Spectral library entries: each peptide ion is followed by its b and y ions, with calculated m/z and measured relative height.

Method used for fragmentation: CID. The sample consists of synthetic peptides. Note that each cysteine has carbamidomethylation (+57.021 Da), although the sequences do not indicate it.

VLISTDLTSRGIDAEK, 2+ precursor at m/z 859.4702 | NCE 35
> 276.155/5 "y2"
> 326.244/3 "b3"
> 347.193/43 "y3"
> 413.276/4 "b4"
> 438.233/1 "y8++"
> 462.219/18 "y4"
> 488.757/3 "y9++"
> 514.324/11 "b5"
> 543.811/1 "b10++"
> 545.299/9 "y10++"
> 572.322/4 "b11++"
> 575.304/3 "y5"
> 602.812/4 "y11++"
> 628.864/3 "b12++"
> 629.350/14 "b6"
> 632.325/14 "y6"
> 653.336/12 "y12++"
> 686.378/4 "b13++"
> 696.852/22 "y13++"
> 721.896/3 "b14++"
> 742.435/5 "b7"
> 753.394/66 "y14++"
> 786.417/5 "b15++"
> 788.426/7 "y7"
> 809.936/29 "y15++"
> 843.482/5 "b8"
> 875.458/14 "y8"
> 976.506/28 "y9"
> 1086.615/17 "b10"
> 1089.590/49 "y10"
> 1143.637/5 "b11"
> 1204.617/20 "y11"
> 1256.721/30 "b12"
> 1305.664/13 "y12"
> 1371.748/100 "b13"
> 1392.697/28 "y13"
> 1442.785/20 "b14"
> 1505.781/11 "y14"
> 1571.828/33 "b15"

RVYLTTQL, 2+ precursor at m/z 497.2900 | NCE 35
> 256.177/5 "b2"
> 260.160/25 "y2"
> 361.208/35 "y3"
> 367.713/9 "b6++"
> 419.240/17 "b3"
> 431.743/82 "b7++"
> 462.256/26 "y4"
> 532.324/54 "b4"
> 575.340/9 "y5"
> 633.372/100 "b5"
> 734.420/58 "b6"
> 738.403/6 "y6"
> 862.478/78 "b7"

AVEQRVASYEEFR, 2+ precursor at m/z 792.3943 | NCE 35
> 322.187/49 "y2"
> 451.230/14 "y3"
> 567.283/2 "b10++"
> 578.791/3 "y9++"
> 580.273/5 "y4"
> 584.315/9 "b5"
> 642.820/100 "y10++"
> 683.383/4 "b6"
> 707.341/3 "y11++"
> 743.336/7 "y5"
> 754.421/8 "b7"
> 756.876/3 "y12++"
> 830.368/15 "y6"
> 841.453/4 "b8"
> 901.405/23 "y7"
> 1000.473/20 "y8"
> 1004.516/6 "b9"
> 1133.559/27 "b10"
> 1262.601/56 "b11"
> 1409.670/8 "b12"

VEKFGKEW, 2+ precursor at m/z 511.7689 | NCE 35
> 205.097/14 "y1"
> 229.118/20 "b2"
> 333.666/6 "y5++"
> 334.140/4 "y2"
> 357.213/9 "b3"
> 397.713/100 "y6++"
> 409.724/10 "b7++"
> 462.235/42 "y3"
> 504.282/23 "b4"
> 519.256/15 "y4"
> 561.303/4 "b5"
> 666.325/92 "y5"
> 689.398/16 "b6"
> 794.420/75 "y6"
> 818.441/22 "b7"
> 923.462/7 "y7"

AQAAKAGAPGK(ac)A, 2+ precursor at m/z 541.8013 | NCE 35
> 200.103/7 "b2"
> 260.160/2 "y2"
> 271.140/6 "b3"
> 271.650/1 "y6++"
> 317.182/1 "y3"
> 342.177/6 "b4"
> 414.235/100 "y4"
> 442.253/4 "y10++"
> 470.272/7 "b5"
> 485.272/7 "y5"
> 497.277/34 "b11++"
> 506.283/2 "y11++"
> 598.331/7 "b7"
> 613.330/8 "y7"
> 669.368/75 "b8"
> 741.425/7 "y8"
> 766.421/1 "b9"
> 812.462/9 "y9"
> 823.442/2 "b10"
> 883.500/24 "y10"

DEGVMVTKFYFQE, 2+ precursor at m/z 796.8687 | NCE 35
> 245.077/6 "b2"
> 276.119/17 "y2"
> 302.098/10 "b3"
> 401.167/16 "b4"
> 423.187/17 "y3"
> 430.713/1 "b8++"
> 504.247/2 "b9++"
> 532.207/14 "b5"
> 585.779/4 "b10++"
> 586.251/16 "y4"
> 596.789/2 "y9++"
> 631.276/35 "b6"
> 646.323/3 "y10++"
> 659.313/14 "b11++"
> 674.834/7 "y11++"
> 723.342/100 "b12++"
> 732.323/24 "b7"
> 733.319/24 "y5"
> 739.355/19 "y12++"
> 860.418/14 "b8"
> 861.414/28 "y6"
> 962.462/58 "y7"
> 1007.487/24 "b9"
> 1061.530/27 "y8"
> 1170.550/53 "b10"
> 1192.571/51 "y9"
> 1291.639/1 "y10"
> 1317.618/39 "b11"
> 1348.661/2 "y11"
> 1445.677/3 "b12"

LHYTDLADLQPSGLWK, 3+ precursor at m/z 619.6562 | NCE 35
> 333.192/2 "y2"
> 344.195/14 "y6++"
> 407.708/2 "b7++"
> 408.224/3 "y7++"
> 464.766/10 "y8++"
> 503.298/2 "y4"
> 515.261/2 "b4"
> 521.764/49 "b9++"
> 557.798/2 "y10++"
> 585.793/89 "b10++"
> 590.330/3 "y5"
> 630.288/3 "b5"
> 677.836/2 "b12++"
> 687.382/100 "y6"
> 706.346/1 "b13++"
> 743.372/5 "b6"
> 762.888/6 "b14++"
> 814.409/8 "b7"
> 815.441/19 "y7"
> 855.928/10 "b15++"
> 928.525/2 "y8"
> 929.436/23 "b8"
> 1042.520/3 "b9"
> 1043.552/2 "y9"
> 1170.579/6 "b10"

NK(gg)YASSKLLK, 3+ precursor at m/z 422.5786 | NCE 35
> 147.113/4 "y1"
> 260.197/2 "y2"
> 260.629/11 "b3++"
> 294.708/3 "y5++"
> 338.224/12 "y6++"
> 339.664/11 "b5++"
> 357.188/17 "b2"
> 373.281/14 "y3"
> 383.180/2 "b6++"
> 447.227/2 "b7++"
> 455.274/100 "y8++"
> 501.376/1 "y4"
> 503.769/4 "b8++"
> 520.251/6 "b3"
> 560.311/12 "b9++"
> 576.343/44 "y9++"
> 588.408/4 "y5"
> 591.289/2 "b4"
> 675.440/8 "y6"
> 746.477/3 "y7"

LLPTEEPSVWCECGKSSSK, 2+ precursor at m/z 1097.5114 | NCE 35
> 408.209/1 "y4"
> 683.361/2 "b6"
> 753.356/3 "y7"
> 756.334/2 "y13++"
> 820.856/1 "y14++"
> 882.399/2 "y8"
> 885.377/2 "y15++"
> 966.514/4 "b9"
> 984.427/100 "y17++"
> 1040.969/2 "y18++"
> 1042.429/5 "y9"
> 1228.509/9 "y10"
> 1327.577/1 "y11"
> 1414.609/1 "y12"
> 1511.662/21 "y13"
> 1640.704/3 "y14"